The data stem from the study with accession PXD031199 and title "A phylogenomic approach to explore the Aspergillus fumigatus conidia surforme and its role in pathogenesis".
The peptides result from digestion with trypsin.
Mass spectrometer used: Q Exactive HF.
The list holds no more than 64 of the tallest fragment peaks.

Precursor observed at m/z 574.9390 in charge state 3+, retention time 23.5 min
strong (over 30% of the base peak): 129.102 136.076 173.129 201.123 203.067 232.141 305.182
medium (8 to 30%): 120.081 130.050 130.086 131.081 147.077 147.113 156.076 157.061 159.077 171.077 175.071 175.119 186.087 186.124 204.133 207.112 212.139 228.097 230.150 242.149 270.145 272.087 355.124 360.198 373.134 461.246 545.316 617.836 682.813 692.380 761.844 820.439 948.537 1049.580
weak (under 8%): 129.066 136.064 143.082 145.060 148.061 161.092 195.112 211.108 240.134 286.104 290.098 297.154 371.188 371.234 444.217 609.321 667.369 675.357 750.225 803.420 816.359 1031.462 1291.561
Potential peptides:
- SLSASSAASGAGSREGDGR (60%)
- anything else (40%)
Peak labels: 173.129 a2 | 175.119 y1 | 186.087 GAG internal | 201.123 b2 | 232.141 y2 | 270.145 b3-H2O | 682.813 y15^2+ | 761.844 y17^2+ | 816.359 y8-NH3
Probably co-isolated: SDSTVGQTKQFGKGQR [z=3] - 203.067 b2 | 290.098 b3 | 360.198 y3 | 545.316 y5 | 692.380 y6 | 820.439 y7 | 948.537 y8 | 1049.580 y9